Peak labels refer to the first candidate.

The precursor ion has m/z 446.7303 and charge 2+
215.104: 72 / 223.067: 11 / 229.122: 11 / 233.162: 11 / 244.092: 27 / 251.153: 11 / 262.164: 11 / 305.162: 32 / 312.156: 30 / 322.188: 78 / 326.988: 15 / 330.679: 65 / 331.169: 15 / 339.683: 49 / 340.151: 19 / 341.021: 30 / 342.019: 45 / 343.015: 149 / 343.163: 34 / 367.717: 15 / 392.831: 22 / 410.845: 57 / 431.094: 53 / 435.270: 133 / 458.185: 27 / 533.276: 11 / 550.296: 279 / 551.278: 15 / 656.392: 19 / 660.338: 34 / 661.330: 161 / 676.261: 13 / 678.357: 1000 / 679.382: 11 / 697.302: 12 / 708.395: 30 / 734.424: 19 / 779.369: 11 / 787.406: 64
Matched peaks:
| m/z | ion |
|---|---|
| 322.188 | y2 +FR |
| 435.270 | y3 +I |
| 550.296 | y4 +D |
| 678.357 | y5 +Q |
| 339.683 | y5++ |
| 215.104 | b2 +DV |
| 343.163 | b3 +Q |
| 458.185 | b4 +D |
| 305.162 | y2-NH3 |
| 533.276 | y4-NH3 |
| 660.338 | y5-H2O |
| 661.330 | y5-NH3 |
| 330.679 | y5-H2O++ |
| 331.169 | y5-NH3++ |
| 244.092 | internal-QD |
Top candidate: DVQDIFR - 0.95
Chemical formula: C39H61N11O13 | Monoisotopic mass: 891.4450 Da | Error: +1.1 ppm | Explained intensity: 75% | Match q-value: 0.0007 | Stretches of unproven order: D1-V2, F6-R7

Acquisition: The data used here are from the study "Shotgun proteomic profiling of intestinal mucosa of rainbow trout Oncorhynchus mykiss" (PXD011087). Sample species: Oncorhynchus mykiss. Recorded for this sample: material: posterior intestinal mucosa; treatment: Yersinia ruckeri biotype 2 (A7959-11) bath exposure; time: 3 days post exposure; extract: FASP tryptic digest. Digest: trypsin. Recorded on TripleTOF 5600.